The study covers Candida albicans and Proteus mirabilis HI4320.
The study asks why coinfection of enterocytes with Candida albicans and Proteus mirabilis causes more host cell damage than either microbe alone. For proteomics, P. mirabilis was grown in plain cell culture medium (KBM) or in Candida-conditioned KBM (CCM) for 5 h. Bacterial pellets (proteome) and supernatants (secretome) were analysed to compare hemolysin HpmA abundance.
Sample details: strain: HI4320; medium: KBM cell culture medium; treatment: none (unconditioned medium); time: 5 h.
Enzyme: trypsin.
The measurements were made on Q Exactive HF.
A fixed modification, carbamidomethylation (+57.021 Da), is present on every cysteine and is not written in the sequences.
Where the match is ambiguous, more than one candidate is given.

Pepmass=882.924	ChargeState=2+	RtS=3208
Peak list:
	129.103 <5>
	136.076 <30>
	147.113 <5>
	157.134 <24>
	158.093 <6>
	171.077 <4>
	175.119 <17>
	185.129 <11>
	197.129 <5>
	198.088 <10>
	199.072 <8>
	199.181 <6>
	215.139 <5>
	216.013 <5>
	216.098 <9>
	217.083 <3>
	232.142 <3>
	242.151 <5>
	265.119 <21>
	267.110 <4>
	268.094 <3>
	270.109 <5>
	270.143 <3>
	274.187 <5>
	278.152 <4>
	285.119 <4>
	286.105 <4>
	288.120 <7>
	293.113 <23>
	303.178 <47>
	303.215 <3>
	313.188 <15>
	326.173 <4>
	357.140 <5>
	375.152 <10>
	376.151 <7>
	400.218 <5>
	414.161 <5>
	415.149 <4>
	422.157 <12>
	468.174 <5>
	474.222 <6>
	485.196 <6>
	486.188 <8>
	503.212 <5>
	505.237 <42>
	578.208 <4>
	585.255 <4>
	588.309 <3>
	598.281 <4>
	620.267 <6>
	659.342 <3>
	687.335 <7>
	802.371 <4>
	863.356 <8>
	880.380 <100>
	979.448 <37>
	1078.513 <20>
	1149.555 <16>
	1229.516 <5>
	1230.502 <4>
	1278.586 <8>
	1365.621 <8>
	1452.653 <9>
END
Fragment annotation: immonium Y 136.08, a2 157.13, y1-17 158.09, y1 175.12, b2 185.13, internal VP 197.13, internal QS-18 198.09, internal SE-18 199.07, internal QS 216.10, internal SE 217.08, y2 232.14, internal IQ 242.15, internal SEA-18 270.11, internal SEA 288.12, y3 303.18, b3 313.19, internal SSEA 375.15, internal PYD 376.15, b4 400.22, y5 505.24, internal PYDSD 578.21, b6-18 598.28, y6 620.27, b7 687.34, y8-17 863.36, y8 880.38, y9 979.45, y10 1078.51, y11 1149.56, y12 1278.59, y13 1365.62, y14 1452.65
Possible peptides:
1. AIQSSEAVVPYDSDAGR: very strong
Modified residues: none | Intensity explained: 72% | Bonds covered: 13 of 16 | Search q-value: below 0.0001 | From protein: Exported protein (PMI1199, B4ETS9) | Precursor neutral mass: 1763.833 Da | Order not fixed by the main ion series: A1-I2, P10-Y11, S13-D14